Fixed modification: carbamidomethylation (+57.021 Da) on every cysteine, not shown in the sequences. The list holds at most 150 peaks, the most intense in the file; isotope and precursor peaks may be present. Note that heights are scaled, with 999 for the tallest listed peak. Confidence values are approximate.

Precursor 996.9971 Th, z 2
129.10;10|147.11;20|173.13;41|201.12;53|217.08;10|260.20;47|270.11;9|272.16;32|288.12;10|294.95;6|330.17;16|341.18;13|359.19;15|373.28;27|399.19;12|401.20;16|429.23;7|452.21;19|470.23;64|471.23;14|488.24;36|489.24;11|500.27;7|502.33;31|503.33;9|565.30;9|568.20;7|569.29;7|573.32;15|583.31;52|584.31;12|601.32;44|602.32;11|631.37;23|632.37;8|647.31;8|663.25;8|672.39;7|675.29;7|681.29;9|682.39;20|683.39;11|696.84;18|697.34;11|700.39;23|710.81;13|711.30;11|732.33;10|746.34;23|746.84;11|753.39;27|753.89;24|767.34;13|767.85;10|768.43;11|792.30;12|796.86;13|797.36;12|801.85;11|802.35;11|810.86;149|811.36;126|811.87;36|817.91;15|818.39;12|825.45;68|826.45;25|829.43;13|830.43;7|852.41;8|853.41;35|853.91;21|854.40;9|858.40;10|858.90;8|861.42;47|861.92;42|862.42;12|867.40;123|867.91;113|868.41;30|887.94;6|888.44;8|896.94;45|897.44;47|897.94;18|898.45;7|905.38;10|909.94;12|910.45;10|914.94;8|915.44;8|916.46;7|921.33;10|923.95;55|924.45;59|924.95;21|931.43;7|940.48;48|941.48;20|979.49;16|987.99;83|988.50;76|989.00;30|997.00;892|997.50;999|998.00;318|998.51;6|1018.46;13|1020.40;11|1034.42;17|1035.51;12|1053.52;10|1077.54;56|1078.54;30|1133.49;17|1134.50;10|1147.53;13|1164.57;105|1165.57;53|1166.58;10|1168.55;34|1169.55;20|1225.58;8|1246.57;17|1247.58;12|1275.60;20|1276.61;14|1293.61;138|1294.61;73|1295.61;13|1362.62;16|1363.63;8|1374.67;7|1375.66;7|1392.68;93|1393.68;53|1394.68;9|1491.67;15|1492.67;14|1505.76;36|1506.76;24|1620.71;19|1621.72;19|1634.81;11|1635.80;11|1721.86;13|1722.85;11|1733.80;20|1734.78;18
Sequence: SLASELVESHDGHEEIIK
Estimated probability: 99%
Not ruled out: none
Mods: none
Monoisotopic mass: 1991.9800 Da
Explained intensity: 91%
Cleavages seen: 16 of 17
Protein match: Tuftelin (TUFT1, Q9NNX1)
Protein's organism: Homo sapiens
Measured neutral mass: 1991.980 Da
Order not shown by the fragments: S1-L2
Explained peaks: y1-18 = 129.10; y1 = 147.11; a2 = 173.13; b2 = 201.12; internal SE = 217.08; y2 = 260.20; internal ASE-18 = 270.11; b3 = 272.16; internal ASE = 288.12; internal SEL = 330.17; b4-18 = 341.18; b4 = 359.19; y3 = 373.28; internal LASE = 401.20; internal SELV = 429.23; b5-18 = 470.23; b5-18 isotope = 471.23; b5 = 488.24; b5 isotope = 489.24; y4 = 502.33; y4 isotope = 503.33; a6 = 573.32; b6-18 = 583.31; b6-18 isotope = 584.31; b6 = 601.32; b6 isotope = 602.32; y5 = 631.37; y5 isotope = 632.37; y11^2+ = 647.31; a7 = 672.39; y12^2+ = 696.84; y12^2+ isotope = 697.34; b7 = 700.39; b14^2+ = 746.34; b14^2+ isotope = 746.84; y13^2+ = 753.39; y13^2+ isotope = 753.89; y6 = 768.43; b15-18^2+ = 801.85; b15-18^2+ isotope = 802.35; b15^2+ = 810.86; b15^2+ isotope = 811.36; b15^2+ 2nd isotope = 811.87; y14^2+ = 817.91; y7 = 825.45; y7 isotope = 826.45; b8 = 829.43; b8 isotope = 830.43; y15-18^2+ = 852.41; b16-18^2+ = 858.40; b16-18^2+ isotope = 858.90; y15^2+ = 861.42; y15^2+ isotope = 861.92; y15^2+ 2nd isotope = 862.42; b16^2+ = 867.40; b16^2+ isotope = 867.91; b16^2+ 2nd isotope = 868.41; y16-18^2+ = 887.94; y16-18^2+ isotope = 888.44; y16^2+ = 896.94; y16^2+ isotope = 897.44; y16^2+ 2nd isotope = 897.94; b17-18^2+ = 914.94; b17-18^2+ isotope = 915.44; b9 = 916.46; b17^2+ = 923.95; b17^2+ isotope = 924.45; b17^2+ 2nd isotope = 924.95; y8 = 940.48; y8 isotope = 941.48; precursor-18^2+ = 987.99; precursor-18^2+ isotope = 988.50; precursor-18^2+ 2nd isotope = 989.00; precursor^2+ = 997.00; precursor^2+ isotope = 997.50; precursor^2+ 2nd isotope = 998.00; b10-18 = 1035.51; b10 = 1053.52; y9 = 1077.54; y9 isotope = 1078.54; y10 = 1164.57; y10 isotope = 1165.57; y10 2nd isotope = 1166.58; b11 = 1168.55; b11 isotope = 1169.55; b12 = 1225.58; y11-18 = 1275.60; y11-18 isotope = 1276.61; y11 = 1293.61; y11 isotope = 1294.61; y11 2nd isotope = 1295.61; b13 = 1362.62; b13 isotope = 1363.63; y12-18 = 1374.67; y12-17 = 1375.66; y12 = 1392.68; y12 isotope = 1393.68; y12 2nd isotope = 1394.68; b14 = 1491.67; b14 isotope = 1492.67; y13 = 1505.76; y13 isotope = 1506.76; b15 = 1620.71; b15 isotope = 1621.72; y14 = 1634.81; y14 isotope = 1635.80; b16 = 1733.80

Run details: Sample from Homo sapiens. Fragmentation technique: HCD.